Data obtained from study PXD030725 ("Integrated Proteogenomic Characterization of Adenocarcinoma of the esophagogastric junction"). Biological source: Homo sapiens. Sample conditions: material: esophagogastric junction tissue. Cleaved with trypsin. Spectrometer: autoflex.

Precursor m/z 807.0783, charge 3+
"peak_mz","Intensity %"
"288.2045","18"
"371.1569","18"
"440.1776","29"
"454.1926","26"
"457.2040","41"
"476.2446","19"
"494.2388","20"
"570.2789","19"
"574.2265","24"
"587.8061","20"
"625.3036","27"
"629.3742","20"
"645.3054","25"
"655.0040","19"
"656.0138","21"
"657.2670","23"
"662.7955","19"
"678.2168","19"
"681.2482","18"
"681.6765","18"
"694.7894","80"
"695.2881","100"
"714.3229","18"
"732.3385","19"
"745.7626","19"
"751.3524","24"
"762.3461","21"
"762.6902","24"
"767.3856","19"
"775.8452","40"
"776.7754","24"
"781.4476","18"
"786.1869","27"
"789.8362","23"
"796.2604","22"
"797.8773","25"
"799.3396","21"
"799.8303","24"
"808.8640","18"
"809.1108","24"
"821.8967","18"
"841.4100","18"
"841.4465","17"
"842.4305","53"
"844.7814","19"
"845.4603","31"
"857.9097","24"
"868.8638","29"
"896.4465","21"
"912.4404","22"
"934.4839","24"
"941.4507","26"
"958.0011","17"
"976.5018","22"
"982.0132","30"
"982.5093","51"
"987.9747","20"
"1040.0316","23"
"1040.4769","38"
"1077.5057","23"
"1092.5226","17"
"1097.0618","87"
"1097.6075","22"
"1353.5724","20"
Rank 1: unassigned
Neutral mass: 2418.213 Da